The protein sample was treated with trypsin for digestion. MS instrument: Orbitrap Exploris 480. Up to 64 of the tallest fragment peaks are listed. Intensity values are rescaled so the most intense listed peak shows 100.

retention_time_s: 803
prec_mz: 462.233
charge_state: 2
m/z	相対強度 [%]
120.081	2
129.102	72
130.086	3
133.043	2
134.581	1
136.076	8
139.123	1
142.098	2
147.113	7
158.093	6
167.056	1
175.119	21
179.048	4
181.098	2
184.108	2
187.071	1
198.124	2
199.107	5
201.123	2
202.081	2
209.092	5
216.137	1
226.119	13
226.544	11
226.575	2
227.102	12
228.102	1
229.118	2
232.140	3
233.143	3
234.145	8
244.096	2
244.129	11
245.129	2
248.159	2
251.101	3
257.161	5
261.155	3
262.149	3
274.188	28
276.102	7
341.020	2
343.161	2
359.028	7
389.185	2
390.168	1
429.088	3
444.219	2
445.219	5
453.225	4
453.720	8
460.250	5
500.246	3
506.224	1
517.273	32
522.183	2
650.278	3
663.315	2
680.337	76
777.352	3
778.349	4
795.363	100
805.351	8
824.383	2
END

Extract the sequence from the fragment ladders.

The neutral mass is 922.451 Da for the 2+ precursor at m/z 462.233.

y ladder (C-terminus first), start = water + proton (19.018):
y1 175.119: +156.101 = R
y2 274.188: +99.069 = V
y 460.250: +186.062 = possibly W, or A + D, or E + G
y 517.273: +57.023 = G
y 680.337: +163.064 = Y
y 795.363: +115.026 = D
Going from the last y ion to the whole peptide (MH+): 128.10 = K

With a proton (1.007) as the starting point, the b ladder from the N-terminus reads:
b2 244.129: +243.122 = possibly D + K, or R + S
b 650.278: +406.149 = a gap that this step does not resolve
Subtract the last b ion from the whole peptide (MH+, less water): 255.17 = possibly R + V

Result: KDYG[186.062 Da]VR, incomplete where a mass is shown.

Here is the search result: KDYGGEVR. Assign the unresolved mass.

186.062: GE, 186.064 by calculation
Calculated mass 922.451 Da; observed 922.451 Da.

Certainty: near certain
Fragment assignments:
- y1, 175.119
- y2, 274.188
- y4, 460.250
- y5, 517.273
- y6, 680.337
- y7, 795.363
- b2, 244.129
- b6, 650.278
- y1-NH3, 158.093
- y2-NH3, 257.161
- y5-NH3, 500.246
- y6-NH3, 663.315
- y7-H2O, 777.352
- b2-H2O, 226.119
- b2-NH3, 227.102
- b3-H2O, 389.185
- b3-NH3, 390.168
- a2, 216.137
- parent-H2O^2, 453.225
- parent-NH3^2, 453.720
- int(GE), 187.071
- int(EV-CO), 201.123
- int(EV), 229.118
- int(GGEV), 343.161
- imm. Y, 136.076